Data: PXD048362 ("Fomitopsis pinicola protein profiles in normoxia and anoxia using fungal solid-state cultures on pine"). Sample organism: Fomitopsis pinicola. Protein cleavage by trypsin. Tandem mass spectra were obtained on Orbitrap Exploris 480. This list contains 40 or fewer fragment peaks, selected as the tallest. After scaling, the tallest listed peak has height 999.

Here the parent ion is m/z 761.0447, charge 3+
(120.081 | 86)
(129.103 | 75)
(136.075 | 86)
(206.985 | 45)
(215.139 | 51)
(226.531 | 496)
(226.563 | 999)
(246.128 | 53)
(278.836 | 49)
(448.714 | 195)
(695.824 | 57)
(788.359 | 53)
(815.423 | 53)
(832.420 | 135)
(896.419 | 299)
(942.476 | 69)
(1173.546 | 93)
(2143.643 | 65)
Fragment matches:
896.419	y8
448.714	y8^2
942.476	b8
1173.546	b11 +SSG
129.103	y1-H2O
832.420	y8-CH4SO
120.081	F immonium
Candidate peptides: {"AGQWKEIESSGLVPGDM(+15.99)VSFK": 0.60}
Neutral mass: 2280.112 Da